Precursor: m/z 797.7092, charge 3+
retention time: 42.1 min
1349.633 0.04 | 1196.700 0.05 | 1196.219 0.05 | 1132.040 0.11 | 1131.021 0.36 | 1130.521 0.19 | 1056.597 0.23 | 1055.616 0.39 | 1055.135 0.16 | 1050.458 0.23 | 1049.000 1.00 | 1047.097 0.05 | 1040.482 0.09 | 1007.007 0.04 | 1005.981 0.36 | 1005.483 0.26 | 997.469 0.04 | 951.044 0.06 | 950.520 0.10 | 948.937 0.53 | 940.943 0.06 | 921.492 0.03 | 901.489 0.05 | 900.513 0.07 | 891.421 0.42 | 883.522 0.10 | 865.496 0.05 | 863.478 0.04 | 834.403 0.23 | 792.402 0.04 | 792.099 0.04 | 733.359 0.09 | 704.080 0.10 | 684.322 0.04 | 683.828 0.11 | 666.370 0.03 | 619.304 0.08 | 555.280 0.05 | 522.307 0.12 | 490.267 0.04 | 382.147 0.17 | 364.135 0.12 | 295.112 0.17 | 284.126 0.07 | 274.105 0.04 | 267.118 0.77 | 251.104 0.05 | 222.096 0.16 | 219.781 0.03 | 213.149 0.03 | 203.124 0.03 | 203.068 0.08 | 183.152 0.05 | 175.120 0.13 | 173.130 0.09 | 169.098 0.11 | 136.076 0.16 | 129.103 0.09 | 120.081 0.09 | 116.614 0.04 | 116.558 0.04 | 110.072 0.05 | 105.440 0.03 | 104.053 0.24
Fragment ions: 104.05 Imm-M, 120.08 Imm-F, 136.08 Imm-Y, 175.12 y1, 251.10 int YS, 267.12 a2, 295.11 b2, 364.14 b3-H2O, 382.15 b3, 490.27 y7 2+, 522.31 y4, 619.30 y9 2+, 683.83 y10 2+, 733.36 y11 2+, 834.40 y13 2+, 891.42 y14 2+, 948.94 y15 2+, 1005.48 y16 2+, 1005.98 y16 2+ iso1, 1040.48 y17-NH3 2+, 1049.00 y17 2+, 1130.52 y18 2+, 1131.02 y18 2+ iso1, 1349.63 y10-NH3
Candidate: MYSLDNAMVEEEWRDFVTR
Posterior probability: 0.90
Modified residues: none
Molecular formula: C104H155N27O34S2
Calculated mass: 2390.0671 Da
Precursor error: +16.2 ppm
Explained intensity: 65%
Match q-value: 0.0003
Protein match: DNA ligase (ligA, A0A4P6HS16)

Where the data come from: Experimental condition: material: cells; genotype: wild type; treatment: electron donor: ethanol; dose: 20 mM; medium: sulfate basal medium with cobalt and vitamin B12; time: mid-exponential phase. Proteins were digested with trypsin. Data were collected with HCD fragmentation on Orbitrap Exploris 480.